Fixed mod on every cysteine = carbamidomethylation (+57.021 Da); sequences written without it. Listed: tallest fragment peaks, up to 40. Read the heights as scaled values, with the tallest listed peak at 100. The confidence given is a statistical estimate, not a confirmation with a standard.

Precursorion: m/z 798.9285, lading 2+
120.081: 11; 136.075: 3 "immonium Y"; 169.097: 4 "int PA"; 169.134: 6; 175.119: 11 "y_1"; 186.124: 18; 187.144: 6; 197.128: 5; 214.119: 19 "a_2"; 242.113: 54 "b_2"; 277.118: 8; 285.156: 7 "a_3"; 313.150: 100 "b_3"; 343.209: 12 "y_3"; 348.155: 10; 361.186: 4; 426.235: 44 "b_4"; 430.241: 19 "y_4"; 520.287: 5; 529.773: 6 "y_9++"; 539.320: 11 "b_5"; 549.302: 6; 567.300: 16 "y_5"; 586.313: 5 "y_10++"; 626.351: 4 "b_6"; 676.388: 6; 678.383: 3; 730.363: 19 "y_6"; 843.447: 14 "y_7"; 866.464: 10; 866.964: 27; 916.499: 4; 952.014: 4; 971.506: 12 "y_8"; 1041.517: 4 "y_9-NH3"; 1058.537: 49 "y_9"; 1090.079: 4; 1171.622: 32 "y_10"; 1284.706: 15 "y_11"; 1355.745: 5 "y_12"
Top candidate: (fo)-NVALLSQLYHSPAR 90%
Modified residues: formylation on the N-terminus | Formula: C71H113N21O21 | Calculated monoisotopic mass: 1595.8420 Da | Mass error: +0.3 ppm | Protein: ELAV-like protein 1 (ELAVL1, Q15717) | Protein positions: 192-205

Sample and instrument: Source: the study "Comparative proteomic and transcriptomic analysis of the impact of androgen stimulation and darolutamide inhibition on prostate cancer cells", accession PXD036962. The specimen is from Homo sapiens. Conditions of this sample: strain: VCaP; material: prostate cancer cell line. Digestion was done with trypsin. Instrument used: Q Exactive Plus. Fragmentation used: HCD.